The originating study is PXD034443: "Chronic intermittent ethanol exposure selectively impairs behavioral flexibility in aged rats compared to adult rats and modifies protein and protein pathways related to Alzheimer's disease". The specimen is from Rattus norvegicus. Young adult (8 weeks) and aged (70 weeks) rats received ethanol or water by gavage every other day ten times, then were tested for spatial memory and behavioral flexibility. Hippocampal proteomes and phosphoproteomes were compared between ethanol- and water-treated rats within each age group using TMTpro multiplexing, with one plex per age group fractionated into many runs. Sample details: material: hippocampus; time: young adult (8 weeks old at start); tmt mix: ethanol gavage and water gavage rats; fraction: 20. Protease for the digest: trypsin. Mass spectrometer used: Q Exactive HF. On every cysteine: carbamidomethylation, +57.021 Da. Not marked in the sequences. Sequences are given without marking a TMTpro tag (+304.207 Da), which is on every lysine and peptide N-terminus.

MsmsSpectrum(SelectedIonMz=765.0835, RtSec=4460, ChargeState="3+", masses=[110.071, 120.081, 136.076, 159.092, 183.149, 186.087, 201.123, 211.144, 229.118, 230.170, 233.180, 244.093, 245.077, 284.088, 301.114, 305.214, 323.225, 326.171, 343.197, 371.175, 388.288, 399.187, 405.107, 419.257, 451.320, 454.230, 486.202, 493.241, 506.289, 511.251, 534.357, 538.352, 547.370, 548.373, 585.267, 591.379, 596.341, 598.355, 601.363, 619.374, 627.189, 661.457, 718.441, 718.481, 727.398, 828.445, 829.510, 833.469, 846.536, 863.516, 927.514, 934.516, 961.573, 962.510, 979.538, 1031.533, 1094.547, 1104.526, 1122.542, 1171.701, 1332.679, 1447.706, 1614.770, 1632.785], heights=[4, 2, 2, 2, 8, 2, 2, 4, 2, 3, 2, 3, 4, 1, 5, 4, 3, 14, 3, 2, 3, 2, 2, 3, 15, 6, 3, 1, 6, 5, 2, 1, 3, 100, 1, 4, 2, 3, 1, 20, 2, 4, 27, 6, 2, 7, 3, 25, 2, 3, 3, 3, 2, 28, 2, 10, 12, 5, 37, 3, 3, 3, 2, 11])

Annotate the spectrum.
[(451.320, "y1"), (548.373, "y2"), (661.457, "y3"), (718.481, "y4"), (846.536, "y5"), (1171.701, "y8"), (419.257, "b1"), (506.289, "b2"), (619.374, "b3"), (718.441, "b4"), (833.469, "b5"), (962.510, "b6"), (1122.542, "b7"), (1332.679, "b9"), (1447.706, "b10"), (1632.785, "b12"), (829.510, "y5-NH3"), (601.363, "b3-H2O"), (1104.526, "b7-H2O"), (1614.770, "b12-H2O"), (591.379, "a3"), (934.516, "a6"), (1094.547, "a7"), (183.149, "internal PL-CO"), (186.087, "internal QG"), (201.123, "internal SL"), (211.144, "internal PL"), (229.118, "internal LD"), (244.093, "internal DQ"), (245.077, "internal DE"), (301.114, "internal DQG"), (326.171, "internal PLD"), (371.175, "internal CPL"), (405.107, "internal DEC"), (454.230, "internal PLDQ"), (486.202, "internal CPLD"), (511.251, "internal PLDQG"), (305.214, "tag ion")]

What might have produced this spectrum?
NSLVDECPLDQGLPK
Confidence: high